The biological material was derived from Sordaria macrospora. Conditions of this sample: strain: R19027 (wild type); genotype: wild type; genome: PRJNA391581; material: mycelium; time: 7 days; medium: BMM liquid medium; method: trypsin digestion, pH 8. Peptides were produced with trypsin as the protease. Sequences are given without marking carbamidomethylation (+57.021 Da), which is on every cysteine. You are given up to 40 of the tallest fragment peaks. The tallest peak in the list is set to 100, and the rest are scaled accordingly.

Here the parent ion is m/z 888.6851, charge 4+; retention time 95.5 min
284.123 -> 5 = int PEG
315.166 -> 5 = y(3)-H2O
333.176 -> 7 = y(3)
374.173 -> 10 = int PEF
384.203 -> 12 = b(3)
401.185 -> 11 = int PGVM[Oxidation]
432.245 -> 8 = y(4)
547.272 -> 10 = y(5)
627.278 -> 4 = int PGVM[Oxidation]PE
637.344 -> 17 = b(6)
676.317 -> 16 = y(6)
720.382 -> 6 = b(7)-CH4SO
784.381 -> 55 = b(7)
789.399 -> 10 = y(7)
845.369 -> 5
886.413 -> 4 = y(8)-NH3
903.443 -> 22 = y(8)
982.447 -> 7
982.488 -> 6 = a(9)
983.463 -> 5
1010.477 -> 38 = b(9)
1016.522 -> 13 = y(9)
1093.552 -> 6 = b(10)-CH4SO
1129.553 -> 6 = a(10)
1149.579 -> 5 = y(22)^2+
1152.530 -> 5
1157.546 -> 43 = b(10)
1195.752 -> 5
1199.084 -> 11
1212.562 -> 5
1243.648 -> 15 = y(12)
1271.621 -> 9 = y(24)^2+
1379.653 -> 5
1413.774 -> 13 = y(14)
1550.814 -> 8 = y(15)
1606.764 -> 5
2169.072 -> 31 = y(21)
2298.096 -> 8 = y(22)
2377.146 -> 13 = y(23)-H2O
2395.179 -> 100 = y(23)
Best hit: VFHPGVM[Oxidation]PEFPEGFEAVDHGLGGLLNLEDVEGK
P(correct): 99%
Modifications: oxidation on M7 | Elemental formula: C161H239N39O50S | Precursor mass error: +1.0 ppm | Protein: Beta-lactamase-related domain-containing protein (SMACR_05655, A0A8S8ZLG5) | Location: 340-372 | Observed mass: 3550.711 Da